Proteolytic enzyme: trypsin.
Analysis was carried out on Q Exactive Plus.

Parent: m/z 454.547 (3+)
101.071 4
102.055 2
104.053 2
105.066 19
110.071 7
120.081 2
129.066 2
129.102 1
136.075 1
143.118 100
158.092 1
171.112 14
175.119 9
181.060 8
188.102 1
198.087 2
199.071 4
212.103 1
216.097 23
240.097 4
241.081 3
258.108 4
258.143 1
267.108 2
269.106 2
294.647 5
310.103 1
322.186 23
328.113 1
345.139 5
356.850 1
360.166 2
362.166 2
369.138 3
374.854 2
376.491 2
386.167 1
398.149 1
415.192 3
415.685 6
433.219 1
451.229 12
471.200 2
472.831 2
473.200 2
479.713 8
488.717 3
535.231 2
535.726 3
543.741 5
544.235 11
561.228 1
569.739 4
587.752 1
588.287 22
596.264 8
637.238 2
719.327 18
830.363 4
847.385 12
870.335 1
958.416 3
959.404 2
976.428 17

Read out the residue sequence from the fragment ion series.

Since the precursor at m/z 454.547 has charge 3+, its neutral mass is 1360.619 Da.

y ladder, read from the C-terminal end, beginning with water plus a proton (19.018):
y1 175.119: +156.101 = R
y2 322.186: +147.067 = F
y3 451.229: +129.043 = E
y4 588.287: +137.058 = H
y5 719.327: +131.040 = M
y6 847.385: +128.058 = Q
y7 976.428: +129.043 = E
From the last y ion up to MH+: 385.20 = a gap of unknown composition

Here is the b series, read from the N-terminus and starting from a proton (1.007):
b2 171.112: +170.105 = a gap that fits A + V, or G + L/I (order open)
b3 258.143: +87.031 = S

b 258.143 plus y 976.428 differs from the neutral mass plus two protons by 128.06 = Q

Together the steps give [170.105 Da]SQEQMHEFR, with each open stretch written as its mass.

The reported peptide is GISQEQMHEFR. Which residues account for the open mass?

Gap 170.105 -> GI (170.106)
The peptide's calculated mass is 1360.619 Da.

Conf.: 99%
Matched peaks:
175.12  y1+
322.19  y2+
451.23  y3+
588.29  y4+
294.65  y4++
719.33  y5+
360.17  y5++
847.39  y6+
976.43  y7+
488.72  y7++
596.26  y9++
171.11  b2+
258.14  b3+
158.09  y1-NH3+
433.22  y3-H2O+
830.36  y6-NH3+
415.19  y6-H2O++
415.69  y6-NH3++
958.42  y7-H2O+
959.40  y7-NH3+
479.71  y7-H2O++
543.74  y8-H2O++
544.24  y8-NH3++
587.75  y9-NH3++
143.12  a2+
188.10  SQ-CO internal
198.09  SQ-H2O internal
216.10  SQ internal
240.10  QE-H2O internal
258.11  QE internal
267.11  HE internal
269.11  MH internal
345.14  SQE internal
386.17  QEQ internal
398.15  MHE internal
473.20  SQEQ internal
101.07  imm(Q)
102.06  imm(E)
104.05  imm(M)
110.07  imm(H)
120.08  imm(F)